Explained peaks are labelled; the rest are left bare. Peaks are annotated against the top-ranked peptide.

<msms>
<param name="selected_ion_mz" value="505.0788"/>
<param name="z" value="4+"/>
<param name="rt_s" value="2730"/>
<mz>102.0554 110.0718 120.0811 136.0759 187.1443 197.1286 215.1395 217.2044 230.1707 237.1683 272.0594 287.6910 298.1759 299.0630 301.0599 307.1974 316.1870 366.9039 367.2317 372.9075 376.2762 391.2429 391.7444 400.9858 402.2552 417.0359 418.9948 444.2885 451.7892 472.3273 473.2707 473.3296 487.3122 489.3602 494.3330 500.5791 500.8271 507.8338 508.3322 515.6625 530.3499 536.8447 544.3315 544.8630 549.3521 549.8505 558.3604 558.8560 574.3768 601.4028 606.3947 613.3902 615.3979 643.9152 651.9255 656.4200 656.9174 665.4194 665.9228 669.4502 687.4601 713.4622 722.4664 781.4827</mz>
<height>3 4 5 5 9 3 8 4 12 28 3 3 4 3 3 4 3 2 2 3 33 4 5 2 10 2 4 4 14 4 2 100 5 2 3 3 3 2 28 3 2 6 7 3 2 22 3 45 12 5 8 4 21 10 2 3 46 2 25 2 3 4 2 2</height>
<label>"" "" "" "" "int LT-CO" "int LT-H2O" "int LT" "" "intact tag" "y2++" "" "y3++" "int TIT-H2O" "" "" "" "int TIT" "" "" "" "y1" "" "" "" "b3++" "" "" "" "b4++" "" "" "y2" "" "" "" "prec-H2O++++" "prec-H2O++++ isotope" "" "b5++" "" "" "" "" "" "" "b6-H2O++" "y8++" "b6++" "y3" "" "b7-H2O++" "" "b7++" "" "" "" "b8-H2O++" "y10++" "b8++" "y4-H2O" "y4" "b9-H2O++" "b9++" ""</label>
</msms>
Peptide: (+229.16)-TK(+229.16)DVLTITLTPK(+229.16)
Conf.: very strong
Elemental formula: C84[13C]12H168N17[15N]3O25 | Explained intensity: 78% | Backbone bonds with an ion: 10 of 11 | Observed mass: 2016.286 Da

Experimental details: The sample derives from Rattus norvegicus. The sample: material: adenohypophysis; multiplexed conditions: negative control and GnRH (gonadorelin) treated. The proteins had been digested by trypsin. MS instrument: Q Exactive HF | fragmentation: HCD.